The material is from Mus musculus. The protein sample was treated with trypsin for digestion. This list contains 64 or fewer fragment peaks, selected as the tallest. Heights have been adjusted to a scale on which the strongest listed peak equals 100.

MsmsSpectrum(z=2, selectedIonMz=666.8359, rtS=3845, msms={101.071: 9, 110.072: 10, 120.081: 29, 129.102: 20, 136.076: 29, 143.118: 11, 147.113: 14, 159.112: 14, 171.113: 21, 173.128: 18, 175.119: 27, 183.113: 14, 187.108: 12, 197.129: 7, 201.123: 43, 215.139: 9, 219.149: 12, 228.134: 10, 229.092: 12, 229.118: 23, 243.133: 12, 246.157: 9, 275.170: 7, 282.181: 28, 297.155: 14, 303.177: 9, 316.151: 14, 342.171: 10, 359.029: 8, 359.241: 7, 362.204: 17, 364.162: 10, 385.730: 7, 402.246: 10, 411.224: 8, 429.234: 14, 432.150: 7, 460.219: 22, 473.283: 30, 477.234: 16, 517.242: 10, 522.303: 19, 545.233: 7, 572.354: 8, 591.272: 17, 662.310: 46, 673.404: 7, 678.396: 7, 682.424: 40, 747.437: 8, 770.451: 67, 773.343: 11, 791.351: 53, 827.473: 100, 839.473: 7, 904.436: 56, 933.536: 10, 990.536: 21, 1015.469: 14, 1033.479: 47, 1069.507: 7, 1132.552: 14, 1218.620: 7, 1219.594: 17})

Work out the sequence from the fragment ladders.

The precursor appears at m/z 666.8359 with charge 2+; its neutral mass is 1331.657 Da.

With water plus a proton (19.018) as the starting point, the y ladder from the C-terminus reads:
y1 147.113: +128.095 = K
y2 275.170: +128.057 = Q
y3 362.204: +87.034 = S
y4 477.234: +115.030 = D
y5 591.272: +114.038 = N
y6 662.310: +71.038 = A
y7 791.351: +129.041 = E
y8 904.436: +113.085 = L/I
y9 1033.479: +129.043 = E
y10 1132.552: +99.073 = V
The last y ion falls 200.11 short of MH+, which corresponds to possibly L/I + S, or T + V (order not shown)

b series | from N-terminus | start H+ (1.007):
b2 201.123: +200.116 = possibly L/I + S, or T + V (order not shown)
b4 429.234: +228.111 = possibly D + L/I, or E + V, or M + P (order not shown)

So far the sequence reads [gap 200.116]VELEANDSQK, with masses in place of the unread parts. Read L as L or I.

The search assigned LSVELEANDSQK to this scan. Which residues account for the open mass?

Gap 200.116 -> LS (200.116)
The whole peptide comes to 1331.657 Da, against 1331.657 measured.

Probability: 0.99
Assignments:
- imm(Q), 101.07
- y1-H2O, 129.10
- y1, 147.11
- a2, 173.13
- b2-H2O, 183.11
- b2, 201.12
- y2, 275.17
- b3-H2O, 282.18
- int SVE, 316.15
- y3, 362.20
- b4-H2O, 411.22
- b4, 429.23
- y4, 477.23
- y9^2, 517.24
- y5, 591.27
- y6, 662.31
- y7-H2O, 773.34
- y7, 791.35
- y8, 904.44
- y9-H2O, 1015.47
- y9, 1033.48
- y10, 1132.55
Looks chimeric with: LGGNYGPTVAVQR, charge 2, m/z 666.36; its peaks: b2 171.11, y1 175.12, b3 228.13, y2 303.18, y3 402.25, y4 473.28, y5 572.35, y7 770.45, y8 827.47, y9 990.54, y12 1218.62